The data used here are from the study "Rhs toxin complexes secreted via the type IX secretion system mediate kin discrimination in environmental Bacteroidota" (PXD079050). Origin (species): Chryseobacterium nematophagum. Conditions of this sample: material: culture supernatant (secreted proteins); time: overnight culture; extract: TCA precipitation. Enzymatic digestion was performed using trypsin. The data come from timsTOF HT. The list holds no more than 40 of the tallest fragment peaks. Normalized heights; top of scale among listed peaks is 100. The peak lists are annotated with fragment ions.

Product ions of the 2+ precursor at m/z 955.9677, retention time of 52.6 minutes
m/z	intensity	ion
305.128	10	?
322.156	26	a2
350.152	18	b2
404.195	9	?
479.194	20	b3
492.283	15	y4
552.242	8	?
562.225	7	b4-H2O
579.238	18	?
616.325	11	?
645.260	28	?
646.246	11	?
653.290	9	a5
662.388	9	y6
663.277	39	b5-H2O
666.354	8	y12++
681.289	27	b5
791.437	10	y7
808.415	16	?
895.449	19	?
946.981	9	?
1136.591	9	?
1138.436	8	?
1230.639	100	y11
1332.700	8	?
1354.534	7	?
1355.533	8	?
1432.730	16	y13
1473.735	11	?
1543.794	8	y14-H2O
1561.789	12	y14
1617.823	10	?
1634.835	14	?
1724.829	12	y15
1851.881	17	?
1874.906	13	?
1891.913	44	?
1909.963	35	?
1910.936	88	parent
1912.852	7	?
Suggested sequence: WYQ[+0.9840]TTPDNLEAVMTLK, high
Modified residues: deamidation on Q3; Molecular formula: C86H131N19O28S; Monoisotopic mass: 1909.9132 Da; Explained intensity: 56%; Bond coverage: 8 of 15; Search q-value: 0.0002; Order taken from the database: P6-L9, A11-V12, M13-K16